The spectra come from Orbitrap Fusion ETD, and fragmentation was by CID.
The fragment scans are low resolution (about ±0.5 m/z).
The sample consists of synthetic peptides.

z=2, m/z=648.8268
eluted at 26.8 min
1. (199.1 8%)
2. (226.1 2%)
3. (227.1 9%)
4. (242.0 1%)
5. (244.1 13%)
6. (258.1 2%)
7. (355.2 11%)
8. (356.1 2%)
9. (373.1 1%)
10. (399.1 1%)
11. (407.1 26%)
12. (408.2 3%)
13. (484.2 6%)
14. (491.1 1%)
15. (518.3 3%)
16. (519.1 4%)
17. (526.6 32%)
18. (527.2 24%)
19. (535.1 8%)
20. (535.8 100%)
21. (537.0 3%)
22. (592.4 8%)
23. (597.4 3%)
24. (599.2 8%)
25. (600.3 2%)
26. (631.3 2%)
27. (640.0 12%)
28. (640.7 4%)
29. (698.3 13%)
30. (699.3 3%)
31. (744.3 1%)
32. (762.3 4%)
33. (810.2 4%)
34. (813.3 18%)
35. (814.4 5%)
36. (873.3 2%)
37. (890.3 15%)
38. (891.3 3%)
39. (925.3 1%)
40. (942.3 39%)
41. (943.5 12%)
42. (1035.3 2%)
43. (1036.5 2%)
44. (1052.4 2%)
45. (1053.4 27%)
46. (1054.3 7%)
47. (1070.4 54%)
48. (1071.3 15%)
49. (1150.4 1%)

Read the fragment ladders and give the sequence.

The 2+ precursor ion, m/z 648.8268, has neutral mass 1295.639 Da.

y series, read from the C-terminus, starting from water plus a proton (19.018):
y2 244.1: +225.1 = possibly K/Q + P (order not shown)
y3 407.1: +163.0 = Y
y4 535.1: +128.0 = K/Q
y5 698.3: +163.2 = Y
y6 813.3: +115.0 = D
y7 942.3: +129.0 = E
y8 1070.4: +128.1 = K/Q
Intact peptide (MH+) less the final y ion: 226.2 = possibly E + P, or L/I + L/I (order not shown)

We read the b series from the N-terminus, starting from a proton (1.007):
b2 227.1: +226.1 = possibly E + P, or L/I + L/I (order not shown)
b3 355.2: +128.1 = K/Q
b4 484.2: +129.0 = E
b5 599.2: +115.0 = D
b6 762.3: +163.1 = Y
b7 890.3: +128.0 = K/Q
b8 1053.4: +163.1 = Y
Spacing between the final b ion and MH+ minus water: 225.2 = possibly K/Q + P (order not shown)

Partial sequence: [gap 226.1](K/Q)EDY(K/Q)Y[gap 225.1].

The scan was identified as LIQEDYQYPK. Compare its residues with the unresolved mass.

LI weighs 226.168, for the gap of 226.1.
PK weighs 225.148, for the gap of 225.1.
Total: 1295.640 Da calculated, 1295.639 Da from the precursor.

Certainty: 0.99
Peaks accounted for:
199.1 a2
226.1 y2-H2O
227.1 b2
244.1 y2
355.2 b3
356.1 b3 13C
407.1 y3
408.2 y3 13C
484.2 b4
518.3 y4-NH3
526.6 y8-H2O²⁺
535.1 y4
535.8 y8²⁺
592.4 y9²⁺
599.2 b5
600.3 b5 13C
640.0 prec-H2O²⁺
698.3 y5
699.3 y5 13C
744.3 b6-H2O
762.3 b6
813.3 y6
814.4 y6 13C
873.3 b7-NH3
890.3 b7
891.3 b7 13C
942.3 y7
943.5 y7 13C
1035.3 b8-H2O
1036.5 b8-NH3
1052.4 y8-H2O
1053.4 b8
1054.3 b8 13C
1070.4 y8
1071.3 y8 13C